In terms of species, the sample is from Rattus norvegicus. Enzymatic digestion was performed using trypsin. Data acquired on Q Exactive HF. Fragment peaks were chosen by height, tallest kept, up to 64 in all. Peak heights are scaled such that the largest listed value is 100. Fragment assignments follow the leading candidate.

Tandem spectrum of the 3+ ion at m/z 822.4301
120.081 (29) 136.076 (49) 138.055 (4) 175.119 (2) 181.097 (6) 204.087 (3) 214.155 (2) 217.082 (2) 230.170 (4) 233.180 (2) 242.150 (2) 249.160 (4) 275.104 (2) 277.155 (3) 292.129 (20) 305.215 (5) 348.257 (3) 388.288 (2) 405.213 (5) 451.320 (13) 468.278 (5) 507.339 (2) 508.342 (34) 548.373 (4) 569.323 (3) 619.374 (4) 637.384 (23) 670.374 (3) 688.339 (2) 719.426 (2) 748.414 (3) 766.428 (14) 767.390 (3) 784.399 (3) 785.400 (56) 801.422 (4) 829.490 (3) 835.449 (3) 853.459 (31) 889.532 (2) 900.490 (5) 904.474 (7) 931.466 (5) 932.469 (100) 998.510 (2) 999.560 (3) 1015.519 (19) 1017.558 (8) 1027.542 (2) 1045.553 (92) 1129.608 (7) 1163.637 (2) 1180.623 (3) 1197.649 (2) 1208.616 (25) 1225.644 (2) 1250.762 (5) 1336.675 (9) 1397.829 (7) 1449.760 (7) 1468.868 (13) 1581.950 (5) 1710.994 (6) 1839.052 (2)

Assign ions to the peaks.
451.320 = y1 | 508.342 = y2 | 637.384 = y3 | 766.428 = y4 | 853.459 = y5 | 1129.608 = y7 | 468.278 = b1 | 569.323 = b2 | 670.374 = b3 | 785.400 = b4 | 932.469 = b5 | 1045.553 = b6 | 1208.616 = b7 | 1336.675 = b8 | 1449.760 = b9 | 619.374 = y3-H2O | 748.414 = y4-H2O | 835.449 = y5-H2O | 998.510 = y6-H2O | 767.390 = b4-H2O | 1027.542 = b6-H2O | 904.474 = a5 | 1017.558 = a6 | 1180.623 = a7 | 214.155 = internal QL-CO | 217.082 = internal TD | 242.150 = internal QL | 249.160 = internal IY-CO | 277.155 = internal IY | 292.129 = internal YQ | 405.213 = internal IYQ | 120.081 = immonium F | 136.076 = immonium Y | 305.215 = cleaved tag

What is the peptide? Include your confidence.
(tmtpro)-YTTDFIYQLYSEEGK(tmtpro) [0.99]

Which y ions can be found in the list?
y1, y2, y3, y4, y5 and y7.

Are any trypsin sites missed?
No missed cleavages.

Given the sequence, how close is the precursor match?
Referenced to the computed m/z of 822.4292, the error is +1.0 ppm.

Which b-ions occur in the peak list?
b1, b2, b3, b4, b5, b6, b7, b8 and b9.